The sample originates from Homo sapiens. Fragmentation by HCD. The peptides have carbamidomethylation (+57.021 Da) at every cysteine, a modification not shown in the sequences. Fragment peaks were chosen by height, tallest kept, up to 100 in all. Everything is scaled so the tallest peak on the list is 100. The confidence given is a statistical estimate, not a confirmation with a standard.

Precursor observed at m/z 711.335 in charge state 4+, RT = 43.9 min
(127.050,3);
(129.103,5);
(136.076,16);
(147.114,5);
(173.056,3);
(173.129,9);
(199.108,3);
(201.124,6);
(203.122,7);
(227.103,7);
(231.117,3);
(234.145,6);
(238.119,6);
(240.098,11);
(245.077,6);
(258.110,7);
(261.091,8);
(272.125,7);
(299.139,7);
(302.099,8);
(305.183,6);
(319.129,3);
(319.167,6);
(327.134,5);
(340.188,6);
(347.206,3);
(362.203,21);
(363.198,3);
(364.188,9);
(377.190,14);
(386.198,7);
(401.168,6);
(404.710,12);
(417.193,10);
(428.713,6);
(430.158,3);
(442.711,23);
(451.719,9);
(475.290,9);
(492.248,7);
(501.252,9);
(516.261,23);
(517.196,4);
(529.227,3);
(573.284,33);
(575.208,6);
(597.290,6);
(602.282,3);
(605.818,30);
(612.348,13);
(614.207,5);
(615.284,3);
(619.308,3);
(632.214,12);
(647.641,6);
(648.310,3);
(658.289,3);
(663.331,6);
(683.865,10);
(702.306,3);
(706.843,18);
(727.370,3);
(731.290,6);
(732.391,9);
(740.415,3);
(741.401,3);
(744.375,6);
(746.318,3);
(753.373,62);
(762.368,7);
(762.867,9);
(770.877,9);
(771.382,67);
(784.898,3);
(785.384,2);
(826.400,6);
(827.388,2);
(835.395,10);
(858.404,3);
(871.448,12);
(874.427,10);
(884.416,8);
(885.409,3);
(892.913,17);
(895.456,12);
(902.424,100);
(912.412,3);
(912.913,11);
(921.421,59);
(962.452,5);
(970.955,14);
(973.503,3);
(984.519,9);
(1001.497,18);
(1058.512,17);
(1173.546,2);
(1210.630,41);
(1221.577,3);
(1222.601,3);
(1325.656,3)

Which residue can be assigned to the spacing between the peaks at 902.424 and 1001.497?
Here the gap is 99.073, a match for valine (V) with its residue mass of 99.068.

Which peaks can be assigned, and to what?
147.114  y1 +K
234.145  y2 +S
305.183  y3 +A
362.203  y4 +G
475.290  y5 +L
612.348  y6 +H
740.415  y7 +Q
871.448  y8 +M
1210.630  y11 +PEL
605.818  y11++
1325.656  y12 +D
663.331  y12++
706.843  y13++ +S
770.877  y14++ +Q
835.395  y15++ +E
892.913  y16++ +D
921.421  y17++ +G
970.955  y18++ +V
647.641  y18+++
417.193  b3 +RME
516.261  b4 +V
573.284  b5 +G
771.382  b7 +PT
386.198  b7++
902.424  b8 +M
451.719  b8++
1001.497  b9 +V
501.252  b9++
1058.512  b10 +G
1173.546  b11 +D
129.103  y1-H2O
762.368  y14-NH3++
826.400  y15-H2O++
912.412  y17-H2O++
912.913  y17-NH3++
962.452  y18-NH3++
753.373  b7-H2O
377.190  b7-H2O++
884.416  b8-H2O
885.409  b8-NH3
442.711  b8-H2O++
492.248  b9-H2O++
874.427  a8
973.503  a9
173.056  int(GD)
199.108  int(PT)
203.122  int(MV-CO)
227.103  int(PE)
231.117  int(MV)
240.098  int(EQ-H2O)
245.077  int(DE)
258.110  int(EQ)
261.091  int(ME)
272.125  int(VGD)
302.099  int(GDE)
340.188  int(PEL)
401.168  int(VGDE)
430.158  int(GDEQ)
762.867  y14-NH3++ iso1

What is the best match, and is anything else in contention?
RMEVGPTMVGDEQSDPELMQHLGASK
Confidence: firm

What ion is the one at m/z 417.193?
m/z 417.193 represents b3, namely the first 3 residues (RME), charge 1+.

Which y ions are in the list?
y1, y2, y3, y4, y5, y6, y7, y8, y11, y12, y13, y14, y15, y16, y17 and y18.

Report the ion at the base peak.
You are looking at b8 at m/z 902.424, which corresponds to the first 8 residues (RMEVGPTM), charge 1+.